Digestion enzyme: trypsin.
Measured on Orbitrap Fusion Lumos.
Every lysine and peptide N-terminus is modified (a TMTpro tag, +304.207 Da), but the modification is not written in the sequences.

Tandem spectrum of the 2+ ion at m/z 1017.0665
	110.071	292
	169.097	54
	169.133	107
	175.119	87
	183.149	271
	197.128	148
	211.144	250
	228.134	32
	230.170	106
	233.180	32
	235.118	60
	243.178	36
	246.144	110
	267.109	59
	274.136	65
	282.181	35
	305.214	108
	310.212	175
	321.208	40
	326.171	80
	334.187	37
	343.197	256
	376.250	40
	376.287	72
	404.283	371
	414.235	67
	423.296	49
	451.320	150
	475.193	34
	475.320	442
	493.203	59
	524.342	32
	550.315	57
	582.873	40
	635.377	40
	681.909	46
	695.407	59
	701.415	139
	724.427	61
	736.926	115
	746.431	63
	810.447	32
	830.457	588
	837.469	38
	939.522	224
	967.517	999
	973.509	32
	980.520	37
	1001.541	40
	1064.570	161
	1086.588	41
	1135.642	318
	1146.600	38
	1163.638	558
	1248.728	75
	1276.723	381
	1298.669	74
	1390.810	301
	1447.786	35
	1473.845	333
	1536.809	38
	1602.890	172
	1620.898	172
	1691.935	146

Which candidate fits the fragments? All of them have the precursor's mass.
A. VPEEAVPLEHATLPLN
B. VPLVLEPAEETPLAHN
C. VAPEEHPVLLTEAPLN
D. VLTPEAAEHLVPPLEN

VAPEEHPVLLTEAPLN (C).

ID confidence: very strong, 99%
Identified fragments: 110.071 -> H immonium | 169.097 -> internal-AP | 169.133 -> internal-PV-CO | 183.149 -> internal-PL-CO | 197.128 -> internal-PV | 211.144 -> internal-PL | 228.134 -> y2-H2O | 235.118 -> internal-HP | 246.144 -> y2 | 267.109 -> internal-EH | 282.181 -> internal-APL | 305.214 -> tag ion | 310.212 -> internal-PVL | 326.171 -> y3-NH3 | 334.187 -> internal-HPV | 343.197 -> y3 | 376.287 -> a1 | 404.283 -> b1 | 414.235 -> y4 | 423.296 -> internal-PVLL | 475.320 -> b2 | 493.203 -> internal-PEEH | 524.342 -> internal-PVLLT | 695.407 -> b10 2+ | 701.415 -> b4 | 736.926 -> b11-H2O 2+ | 810.447 -> b12 2+ | 830.457 -> b5 | 939.522 -> a6 | 967.517 -> b6 | 1064.570 -> b7 | 1135.642 -> a8 | 1163.638 -> b8 | 1248.728 -> a9 | 1276.723 -> b9